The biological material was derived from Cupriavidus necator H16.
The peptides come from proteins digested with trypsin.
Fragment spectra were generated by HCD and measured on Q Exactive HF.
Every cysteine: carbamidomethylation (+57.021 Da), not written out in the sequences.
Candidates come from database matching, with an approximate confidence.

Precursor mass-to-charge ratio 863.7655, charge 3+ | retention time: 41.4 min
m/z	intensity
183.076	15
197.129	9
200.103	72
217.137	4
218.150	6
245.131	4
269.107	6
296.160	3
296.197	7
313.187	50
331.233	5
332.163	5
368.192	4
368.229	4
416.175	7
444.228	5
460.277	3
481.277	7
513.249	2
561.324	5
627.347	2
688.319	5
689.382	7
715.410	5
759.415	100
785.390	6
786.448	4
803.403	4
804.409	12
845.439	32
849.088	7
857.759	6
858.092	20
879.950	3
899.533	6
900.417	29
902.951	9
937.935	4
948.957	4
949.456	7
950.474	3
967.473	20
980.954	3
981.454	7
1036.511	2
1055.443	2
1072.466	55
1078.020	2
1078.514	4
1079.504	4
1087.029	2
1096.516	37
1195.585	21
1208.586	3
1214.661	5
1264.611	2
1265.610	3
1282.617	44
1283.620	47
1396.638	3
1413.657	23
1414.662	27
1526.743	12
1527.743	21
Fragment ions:
* 715.410 = y7
* 786.448 = y8 +A
* 899.533 = y9 +I
* 1214.661 = y11 +WE
* 759.415 = y13++ +FR
* 845.439 = y15++ +GD
* 902.951 = y16++ +N(+0.98)
* 967.473 = y17++ +E
* 785.390 = b7
* 900.417 = b8 +N(+0.98)
* 1072.466 = b10 +GD
* 688.319 = b12++ +FR
* 937.935 = b16++
* 1208.586 = y22-NH3++
* 1055.443 = b10-NH3
* 1078.020 = b19-NH3++
* 857.759 = p-H2O+++
* 858.092 = p-NH3+++
* 1078.514 = b19-NH3++ M+1
Sequence: RAQQATEN(+0.98)GDFRWEIAPVTVSGR
Assignment confidence: 0.90
Modifications: deamidation on N8; Theoretical neutral mass: 2588.2732 Da; Precursor error: +0.6 ppm; Intensity explained: 38%; Cleavages seen: 8 of 22; Protein: Acetyl-CoA C-acyltransferase (H16_A0170, Q0KF99); Location: 186-208; Organism: Cupriavidus necator